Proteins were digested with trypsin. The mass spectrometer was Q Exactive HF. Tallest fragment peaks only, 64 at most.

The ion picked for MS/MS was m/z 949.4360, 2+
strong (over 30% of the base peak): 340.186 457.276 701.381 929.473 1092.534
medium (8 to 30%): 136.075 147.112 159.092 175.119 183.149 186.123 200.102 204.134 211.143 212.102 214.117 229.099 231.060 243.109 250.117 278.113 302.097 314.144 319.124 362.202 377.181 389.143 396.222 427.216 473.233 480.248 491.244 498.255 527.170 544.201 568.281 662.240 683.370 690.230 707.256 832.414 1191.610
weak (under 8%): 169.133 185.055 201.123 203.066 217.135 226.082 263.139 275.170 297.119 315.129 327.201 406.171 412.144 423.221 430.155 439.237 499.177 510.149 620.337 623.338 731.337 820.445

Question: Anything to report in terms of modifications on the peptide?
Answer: None.

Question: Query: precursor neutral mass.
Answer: Result 1896.857 Da; calc: (m/z − 1.00728) × 2.

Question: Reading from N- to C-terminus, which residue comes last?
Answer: The residue is lysine (K).

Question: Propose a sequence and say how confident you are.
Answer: DDAQNYVYPMPLESAGK
Estimated confidence: 99%

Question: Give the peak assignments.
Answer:
* 147.112 = y1
* 204.134 = y2
* 275.170 = y3
* 362.202 = y4
* 491.244 = y5
* 701.381 = y7
* 832.414 = y8
* 929.473 = y9
* 1092.534 = y10
* 1191.610 = y11
* 231.060 = b2
* 302.097 = b3
* 430.155 = b4
* 544.201 = b5
* 707.256 = b6
* 186.123 = y2-H2O
* 473.233 = y5-H2O
* 683.370 = y7-H2O
* 412.144 = b4-H2O
* 527.170 = b5-NH3
* 690.230 = b6-NH3
* 203.066 = a2
* 183.149 = int(PL-CO)
* 200.102 = int(AQ)
* 211.143 = int(PL)
* 229.099 = int(PM)
* 243.109 = int(QN)
* 250.117 = int(NY-CO)
* 263.139 = int(YV)
* 278.113 = int(NY)
* 314.144 = int(AQN)
* 315.129 = int(DAQ)
* 340.186 = int(PLE)
* 377.181 = int(NYV)
* 406.171 = int(QNY)
* 427.216 = int(PLES)
* 439.237 = int(PMPL)
* 498.255 = int(PLESA)
* 568.281 = int(PMPLE)
* 136.075 = imm(Y)

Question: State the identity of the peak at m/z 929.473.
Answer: The peak at m/z 929.473 comes from y9, that is, the last 9 residues (PMPLESAGK), charge 1+.

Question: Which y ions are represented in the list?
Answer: y1, y2, y3, y4, y5, y7, y8, y9, y10 and y11.